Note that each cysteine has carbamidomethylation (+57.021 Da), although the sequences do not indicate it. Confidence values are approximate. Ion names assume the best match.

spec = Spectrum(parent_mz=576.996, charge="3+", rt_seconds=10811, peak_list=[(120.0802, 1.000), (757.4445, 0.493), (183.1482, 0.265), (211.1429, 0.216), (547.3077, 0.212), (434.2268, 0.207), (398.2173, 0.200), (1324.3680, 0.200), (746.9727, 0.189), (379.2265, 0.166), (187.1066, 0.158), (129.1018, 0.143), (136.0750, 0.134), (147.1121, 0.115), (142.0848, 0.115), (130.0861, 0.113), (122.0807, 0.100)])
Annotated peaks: [(120.0802, "Imm-F"), (129.1018, "y1-H2O"), (130.0861, "y1-NH3"), (147.1121, "y1"), (183.1482, "int(PI-CO)"), (187.1066, "int(VS)"), (211.1429, "int(PI)"), (379.2265, "y7++"), (398.2173, "b3"), (434.2268, "y4"), (547.3077, "y5"), (757.4445, "y7")]
First choice: IHFVVSAFAPIISAEK - 0.90
Modified residues: none; Intensity explained: 82%; Bonds covered: 5 of 15; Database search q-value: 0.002; Observed mass: 1727.966 Da; Order not fixed by the main ion series: I1-F3, V4-A9, P10-I11, S13-E15

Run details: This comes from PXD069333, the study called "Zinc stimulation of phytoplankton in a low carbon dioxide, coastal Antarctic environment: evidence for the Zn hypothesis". Proteolysis: trypsin. The instrument was Orbitrap Fusion.